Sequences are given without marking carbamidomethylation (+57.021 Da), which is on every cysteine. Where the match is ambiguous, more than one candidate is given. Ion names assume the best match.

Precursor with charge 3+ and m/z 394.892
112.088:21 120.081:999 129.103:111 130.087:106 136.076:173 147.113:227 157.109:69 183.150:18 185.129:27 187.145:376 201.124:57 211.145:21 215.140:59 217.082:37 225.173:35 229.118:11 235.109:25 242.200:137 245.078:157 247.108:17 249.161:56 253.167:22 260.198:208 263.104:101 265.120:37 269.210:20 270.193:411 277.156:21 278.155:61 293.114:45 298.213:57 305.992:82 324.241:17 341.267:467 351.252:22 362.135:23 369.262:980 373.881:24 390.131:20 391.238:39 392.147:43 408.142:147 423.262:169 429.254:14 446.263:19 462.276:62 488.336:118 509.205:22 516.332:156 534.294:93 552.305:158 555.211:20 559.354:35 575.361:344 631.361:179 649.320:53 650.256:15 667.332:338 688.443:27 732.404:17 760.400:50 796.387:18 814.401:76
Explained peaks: 112.088 imm. R-NH3, 120.081 imm. F, 129.103 y1-H2O, 130.087 y1-NH3, 136.076 imm. Y, 147.113 y1, 217.082 int. DE-CO, 235.109 int. FD-CO, 242.200 a2, 245.078 int. DE, 249.161 int. YL-CO, 253.167 b2-NH3, 260.198 y2, 263.104 int. FD, 265.120 int. EY-CO, 270.193 b2, 277.156 int. YL, 293.114 int. EY, 341.267 a3, 351.252 b3-H2O, 369.262 b3, 390.131 int. DEY-H2O, 392.147 int. FDE, 408.142 int. DEY, 423.262 y3, 488.336 a4, 516.332 b4, 534.294 y4-H2O, 552.305 y4, 555.211 int. FDEY, 631.361 b5, 649.320 y5-H2O, 667.332 y5, 732.404 a6, 760.400 b6, 796.387 y6-H2O, 814.401 y6
Plausible peptides:
1) RLVFDEYLK, 99%
Mods: none
Theoretical neutral mass: 1181.6445 Da
Cleavages seen: 7 of 8
Protein match: Annexin A6 (ANXA6, P08133)
Position in protein: 212-220
Species: Homo sapiens

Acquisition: Sampled organism(s): Homo sapiens. The method of fragmentation was HCD.